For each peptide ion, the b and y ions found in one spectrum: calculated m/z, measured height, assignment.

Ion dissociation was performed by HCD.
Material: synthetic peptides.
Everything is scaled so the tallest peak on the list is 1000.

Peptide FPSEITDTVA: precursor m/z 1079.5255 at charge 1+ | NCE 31
peak 245.128 250 = b2
peak 332.160 200 = b3
peak 461.203 1000 = b4
peak 574.287 710 = b5
peak 675.335 260 = b6
peak 790.362 460 = b7
peak 891.409 210 = b8

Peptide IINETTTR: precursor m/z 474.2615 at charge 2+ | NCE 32
peak 175.119 60 = y1
peak 227.175 80 = b2
peak 276.167 20 = y2
peak 341.218 20 = b3
peak 377.214 50 = y3
peak 478.262 150 = y4
peak 607.305 140 = y5
peak 721.348 1000 = y6
peak 834.432 200 = y7

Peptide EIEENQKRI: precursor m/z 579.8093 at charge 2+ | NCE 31
peak 243.134 160 = b2
peak 288.203 160 = y2
peak 372.177 40 = b3
peak 394.225 90 = y6^2
peak 416.298 130 = y3
peak 458.746 280 = y7^2
peak 514.262 270 = b8^2
peak 515.288 130 = y8^2
peak 544.357 110 = y4
peak 658.399 290 = y5
peak 787.442 430 = y6
peak 916.485 1000 = y7

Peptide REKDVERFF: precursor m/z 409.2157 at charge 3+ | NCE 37
peak 166.086 170 = y1
peak 207.627 30 = b3^2
peak 265.140 540 = b4^2
peak 286.151 670 = b2
peak 313.155 140 = y2
peak 314.674 30 = b5^2
peak 414.246 390 = b3
peak 457.246 60 = b7^2
peak 469.256 440 = y3
peak 529.273 650 = b4
peak 598.298 1000 = y4
peak 628.341 30 = b5
peak 697.367 500 = y5
peak 757.384 50 = b6
peak 812.394 210 = y6
peak 940.489 20 = y7

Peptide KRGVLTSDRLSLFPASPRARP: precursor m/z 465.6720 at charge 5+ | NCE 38
peak 116.071 110 = y1
peak 284.500 40 = y8^3
peak 285.203 40 = b2
peak 298.685 60 = y5^2
peak 343.209 40 = y3
peak 377.720 290 = y7^2
peak 405.239 40 = b11^3
peak 426.246 1000 = y8^2
peak 441.293 130 = b4
peak 489.956 220 = y13^3
peak 499.780 140 = y9^2
peak 528.299 60 = y14^3
peak 556.322 70 = y10^2
peak 557.309 560 = y15^3
peak 563.838 40 = b10^2
peak 576.997 30 = b16^3
peak 590.992 690 = y16^3
peak 599.838 180 = y11^2
peak 607.354 120 = b11^2
peak 628.687 60 = y17^3
peak 656.380 140 = y12^2
peak 663.896 70 = b12^2
peak 835.460 50 = y15^2
peak 851.485 60 = y8

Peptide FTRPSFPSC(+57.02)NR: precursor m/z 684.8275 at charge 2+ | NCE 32
peak 175.119 170 = y1
peak 249.123 90 = b2
peak 289.162 40 = y2
peak 405.224 490 = b3
peak 482.719 90 = y8^2
peak 560.769 90 = y9^2
peak 589.309 50 = b5
peak 611.293 60 = y10^2
peak 633.277 270 = y5
peak 736.378 200 = b6
peak 780.346 90 = y6
peak 867.378 40 = y7
peak 920.462 70 = b8
peak 964.431 1000 = y8
peak 1080.493 50 = b9
peak 1194.536 120 = b10